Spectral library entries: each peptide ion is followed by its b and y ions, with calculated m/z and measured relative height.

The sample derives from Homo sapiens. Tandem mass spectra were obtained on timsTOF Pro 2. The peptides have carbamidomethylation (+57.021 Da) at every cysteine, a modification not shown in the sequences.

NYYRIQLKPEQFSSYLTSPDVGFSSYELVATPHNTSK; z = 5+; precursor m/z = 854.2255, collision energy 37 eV
342.177	63	y6++
449.235	45	y4
477.754	66	y9++
534.296	74	y10++
597.278	10	b4
683.347	54	y6
723.865	47	y13++
767.381	43	y14++
784.395	41	y7
790.915	54	b12++
834.431	71	b13++
838.421	36	b6
855.432	100	y8
869.426	56	y16++
877.947	60	b14++
918.960	49	y17++
951.505	43	b7
954.500	53	y9
959.478	41	b15++
976.473	38	y18++
1016.020	43	b16++
1025.000	62	y19++
1066.544	51	b17++
1067.584	41	y10
1068.516	59	y20++
1079.600	22	b8
1110.060	78	b18++
1119.040	32	y21++
1175.582	6	y22++
1216.100	37	b20++
1294.145	24	b22++
1446.722	29	y13
1533.754	19	y14

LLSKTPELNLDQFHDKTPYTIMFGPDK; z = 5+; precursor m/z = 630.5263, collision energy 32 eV
359.193	80	y3
416.214	69	y4
563.282	91	y5
584.789	100	y10++
694.323	85	y6
769.445	57	b7
807.407	99	y7
882.529	90	b8
908.455	17	y8
962.967	94	y16++
996.572	27	b9
1071.518	72	y9
1077.022	83	y18++
1168.571	35	y10
1228.147	57	b21++
1255.107	61	y21++

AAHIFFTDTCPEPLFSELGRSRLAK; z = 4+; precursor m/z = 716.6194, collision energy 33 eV
344.184	29	b6++
393.224	15	b4
450.791	19	y8++
452.222	23	b8++
502.745	26	b9++
540.293	34	b5
558.828	23	y10++
574.367	17	y5
582.761	23	b10++
632.362	23	y11++
687.361	8	b6
695.808	16	b12++
737.430	38	y13++
744.335	21	b13++
788.409	19	b7
801.952	22	y14++
850.478	100	y15++
874.411	17	b15++
900.574	12	y8
903.436	24	b8
930.493	21	y16++
981.017	24	y17++
1004.484	20	b9
1029.616	7	y9
1038.531	16	y18++
1164.514	14	b10
1390.610	5	b12
1473.854	26	y13

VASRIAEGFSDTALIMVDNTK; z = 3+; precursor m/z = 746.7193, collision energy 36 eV
362.203	28	y3
414.246	25	b4
477.230	20	y4
509.769	23	b10++
527.330	21	b5
567.283	36	b11++
576.299	71	y5
598.367	14	b6
617.807	24	b12++
653.325	29	b13++
707.339	100	y6
709.867	25	b14++
727.410	22	b7
766.409	25	b15++
784.431	21	b8
820.423	38	y7
881.464	23	b17++
931.500	23	b9
933.507	43	y8
938.977	6	b18++
1004.544	17	y9
1018.532	11	b10
1034.523	20	y19++
1046.523	26	b20++
1070.041	11	y20++
1105.592	5	y10
1133.559	34	b11
1220.619	19	y11
1234.606	26	b12
1305.643	21	b13
1307.651	16	y12
1418.727	13	b14
1531.812	22	b15